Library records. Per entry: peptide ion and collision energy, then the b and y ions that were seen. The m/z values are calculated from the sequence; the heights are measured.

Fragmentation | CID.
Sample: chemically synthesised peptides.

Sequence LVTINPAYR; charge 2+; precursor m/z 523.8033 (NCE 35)
175.119	6 <y1>
213.160	22 <b2>
253.640	1 <y4++>
310.661	2 <y5++>
314.207	11 <b3>
338.182	4 <y2>
367.203	1 <y6++>
409.219	17 <y3>
417.727	29 <y7++>
427.292	10 <b4>
467.261	10 <y8++>
506.272	45 <y4>
541.334	9 <b5>
620.315	39 <y5>
638.387	1 <b6>
709.424	3 <b7>
733.399	16 <y6>
834.447	100 <y7>
872.488	3 <b8>
933.515	1 <y8>

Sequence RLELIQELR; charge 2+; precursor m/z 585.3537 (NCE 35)
175.119	6 <y1>
270.192	4 <b2>
288.203	74 <y2>
399.235	10 <b3>
417.246	1 <y3>
441.756	2 <b7++>
512.319	6 <b4>
545.304	3 <y4>
625.403	10 <b5>
658.388	3 <y5>
753.462	11 <b6>
771.472	16 <y6>
882.504	100 <b7>
900.515	7 <y7>
995.588	15 <b8>
1013.599	12 <y8>

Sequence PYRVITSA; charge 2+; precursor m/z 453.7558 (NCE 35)
177.087	36 <y2>
258.650	2 <b4++>
261.123	18 <b2>
278.135	28 <y3>
315.192	12 <b5++>
323.698	1 <y6++>
365.716	37 <b6++>
391.219	13 <y4>
409.232	82 <b7++>
417.224	13 <b3>
490.287	4 <y5>
516.293	18 <b4>
629.377	100 <b5>
646.388	32 <y6>
730.425	63 <b6>
809.452	11 <y7>
817.457	13 <b7>

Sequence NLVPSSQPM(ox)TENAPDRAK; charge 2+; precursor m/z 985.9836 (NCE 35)
327.203	5 <b3>
374.251	3 <y3>
586.331	5 <y5>
657.368	3 <y6>
726.378	3 <b7>
730.844	3 <y13++>
771.411	6 <y7>
823.431	100 <b8>
872.420	22 <y16++>
900.453	2 <y8>
912.931	2 <b17++>
928.962	2 <y17++>
970.466	2 <b9>
1001.501	2 <y9>
1245.589	21 <y11>
1373.648	2 <y12>
1385.637	2 <b13>
1460.680	2 <y13>
1547.712	1 <y14>
1597.716	3 <b15>
1644.765	35 <y15>

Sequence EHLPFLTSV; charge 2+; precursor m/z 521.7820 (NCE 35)
205.118	65 <y2>
267.109	4 <b2>
306.166	50 <y3>
369.203	2 <b6++>
380.193	17 <b3>
419.250	28 <y4>
463.243	50 <b8++>
624.314	19 <b5>
663.371	13 <y6>
737.398	98 <b6>
776.455	4 <y7>
838.446	100 <b7>
925.478	30 <b8>

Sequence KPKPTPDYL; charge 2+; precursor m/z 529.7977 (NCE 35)
226.155	19 <b2>
295.165	21 <y2>
354.250	7 <b3>
382.719	7 <b7++>
417.224	2 <y7++>
464.250	100 <b8++>
465.750	5 <y8++>
507.245	28 <y4>
552.350	11 <b5>
649.403	2 <b6>
705.345	12 <y6>
764.430	30 <b7>
833.440	17 <y7>
927.493	7 <b8>
930.493	22 <y8>

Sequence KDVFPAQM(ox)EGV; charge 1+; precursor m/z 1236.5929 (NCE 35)
451.186	2 <y4>
490.266	1 <b4>
579.244	3 <y5>
658.356	10 <b6>
747.334	100 <y7>
786.414	20 <b7>
894.403	30 <y8>
933.450	10 <b8>
993.471	7 <y9>
1062.492	27 <b9>
1108.498	4 <y10>
1119.514	9 <b10>

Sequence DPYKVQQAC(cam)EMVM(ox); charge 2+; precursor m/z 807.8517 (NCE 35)
265.122	14 <y2>
376.150	12 <b3>
396.162	13 <y3>
504.245	21 <b4>
525.205	12 <y4>
545.753	3 <b9++>
603.314	36 <b5>
610.274	15 <b10++>
620.280	4 <y10++>
675.794	36 <b11++>
685.235	59 <y5>
701.812	30 <y11++>
725.329	100 <b12++>
731.372	63 <b6>
750.338	35 <y12++>
756.273	54 <y6>
859.431	57 <b7>
884.331	49 <y7>
930.468	69 <b8>
1012.390	31 <y8>
1090.499	35 <b9>
1111.458	24 <y9>
1219.541	26 <b10>
1239.553	11 <y10>
1350.582	36 <b11>
1402.616	1 <y11>
1449.650	46 <b12>

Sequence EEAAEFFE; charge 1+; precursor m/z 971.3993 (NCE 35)
295.129	3 <y2>
330.130	3 <b3>
401.167	3 <b4>
442.197	4 <y3>
530.209	20 <b5>
571.240	8 <y4>
642.277	7 <y5>
677.278	63 <b6>
713.314	9 <y6>
824.346	100 <b7>

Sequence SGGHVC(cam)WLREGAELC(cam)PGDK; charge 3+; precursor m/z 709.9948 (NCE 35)
262.140	3 <y2>
319.161	2 <y3>
339.141	15 <b4>
392.663	2 <b7++>
416.214	30 <y4>
438.210	16 <b5>
527.256	9 <b9++>
538.240	1 <y10++>
576.245	9 <y5>
591.777	10 <b10++>
598.240	6 <b6>
616.290	14 <y11++>
620.288	12 <b11++>
655.807	18 <b12++>
672.832	14 <y12++>
689.329	16 <y6>
720.328	18 <b13++>
765.872	18 <y13++>
776.870	21 <b14++>
784.320	6 <b7>
818.371	8 <y7>
845.887	100 <y14++>
856.885	29 <b15++>
889.408	4 <y8>
895.422	80 <y15++>
897.404	8 <b8>
905.412	1 <b16++>
933.922	4 <b17++>
946.430	7 <y9>
963.951	3 <y16++>
991.436	15 <b18++>
992.462	11 <y17++>
1020.973	1 <y18++>
1053.505	1 <b9>
1075.472	5 <y10>
1310.606	1 <b12>
1552.733	2 <b14>

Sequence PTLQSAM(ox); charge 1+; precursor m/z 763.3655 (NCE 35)
237.090	3 <y2>
312.192	6 <b3>
324.122	10 <y3>
440.250	100 <b4>
452.181	52 <y4>
527.282	40 <b5>
565.265	48 <y5>
598.320	88 <b6>
666.313	10 <y6>

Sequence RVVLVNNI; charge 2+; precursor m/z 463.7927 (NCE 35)
246.145	13 <y2>
256.177	3 <b2>
341.224	8 <b6++>
355.245	22 <b3>
360.188	49 <y3>
398.245	38 <b7++>
468.329	31 <b4>
567.398	100 <b5>
572.340	12 <y5>
671.409	2 <y6>
681.441	29 <b6>
795.484	36 <b7>

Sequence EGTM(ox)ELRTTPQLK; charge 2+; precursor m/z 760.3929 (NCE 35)
260.197	15 <y2>
485.308	100 <y4>
543.319	38 <y9++>
586.356	38 <y5>
616.837	8 <y10++>
630.798	23 <b11++>
667.361	54 <y11++>
687.404	38 <y6>
695.872	85 <y12++>
833.382	8 <b7>
843.505	15 <y7>
956.589	23 <y8>
1035.478	92 <b9>
1085.631	8 <y9>
1260.589	38 <b11>
1373.673	38 <b12>

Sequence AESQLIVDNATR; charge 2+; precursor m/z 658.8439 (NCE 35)
201.087	2 <b2>
276.167	8 <y2>
288.119	2 <b3>
347.204	5 <y3>
416.178	4 <b4>
461.247	15 <y4>
515.288	4 <y9++>
529.262	32 <b5>
558.804	31 <y10++>
576.274	59 <y5>
642.346	48 <b6>
675.342	100 <y6>
741.414	29 <b7>
788.426	82 <y7>
856.441	9 <b8>
901.510	30 <y8>
970.484	3 <b9>
1029.569	4 <y9>
1041.521	9 <b10>
1116.601	9 <y10>
1142.569	5 <b11>